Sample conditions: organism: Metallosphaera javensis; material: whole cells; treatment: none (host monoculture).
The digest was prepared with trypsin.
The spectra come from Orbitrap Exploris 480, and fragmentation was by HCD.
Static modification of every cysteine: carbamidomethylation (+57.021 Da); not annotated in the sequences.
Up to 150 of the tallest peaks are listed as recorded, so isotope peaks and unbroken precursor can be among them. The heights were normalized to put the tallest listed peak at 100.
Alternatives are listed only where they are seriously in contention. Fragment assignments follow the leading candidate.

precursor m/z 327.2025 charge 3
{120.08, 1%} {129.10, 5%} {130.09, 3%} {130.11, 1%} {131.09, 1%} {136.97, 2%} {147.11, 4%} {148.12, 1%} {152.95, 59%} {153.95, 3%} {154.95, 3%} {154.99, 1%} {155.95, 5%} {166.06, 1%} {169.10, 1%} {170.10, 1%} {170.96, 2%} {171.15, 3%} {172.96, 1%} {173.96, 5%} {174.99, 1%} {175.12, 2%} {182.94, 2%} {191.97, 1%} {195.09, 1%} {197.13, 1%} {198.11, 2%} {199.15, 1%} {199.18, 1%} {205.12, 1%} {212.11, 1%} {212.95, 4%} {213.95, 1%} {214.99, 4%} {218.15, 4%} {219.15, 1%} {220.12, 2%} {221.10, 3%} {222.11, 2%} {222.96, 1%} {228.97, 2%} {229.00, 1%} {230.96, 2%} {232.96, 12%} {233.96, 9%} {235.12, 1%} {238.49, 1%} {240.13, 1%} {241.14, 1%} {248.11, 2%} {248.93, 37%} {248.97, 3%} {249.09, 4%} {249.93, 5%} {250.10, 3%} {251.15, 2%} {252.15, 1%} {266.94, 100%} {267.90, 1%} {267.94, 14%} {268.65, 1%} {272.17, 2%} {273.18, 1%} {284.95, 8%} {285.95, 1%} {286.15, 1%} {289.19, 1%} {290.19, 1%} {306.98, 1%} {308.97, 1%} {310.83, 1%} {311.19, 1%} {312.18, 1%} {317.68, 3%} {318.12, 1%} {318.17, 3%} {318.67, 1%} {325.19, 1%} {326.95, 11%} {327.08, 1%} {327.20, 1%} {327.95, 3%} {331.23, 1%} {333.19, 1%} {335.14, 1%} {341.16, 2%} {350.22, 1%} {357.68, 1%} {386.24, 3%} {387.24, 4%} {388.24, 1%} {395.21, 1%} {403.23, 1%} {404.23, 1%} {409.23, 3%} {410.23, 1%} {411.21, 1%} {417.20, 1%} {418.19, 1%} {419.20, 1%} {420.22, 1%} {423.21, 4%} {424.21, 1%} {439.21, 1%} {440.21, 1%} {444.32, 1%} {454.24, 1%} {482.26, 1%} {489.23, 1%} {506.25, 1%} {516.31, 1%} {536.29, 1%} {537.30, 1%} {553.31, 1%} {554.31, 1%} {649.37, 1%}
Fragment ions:
y1 +K	147.11
y2 +A	218.15
y3 +L	331.23
y4 +I	444.32
b2 +RE	286.15
b3 +H	423.21
b3 2+	212.11
b4 +I	536.29
b4 2+	268.65
b5 +I	649.37
b5 2+	325.19
y1-H2O	129.10
y1-NH3	130.09
a3	395.21
y1-H2O isotope	130.11
y1-NH3 isotope	131.09
y1 isotope	148.12
y2 isotope	219.15
b3 isotope	424.21
b4 isotope	537.30
Candidates, best first:
1) REHIILAK 0.55
Observed mass: 978.586 Da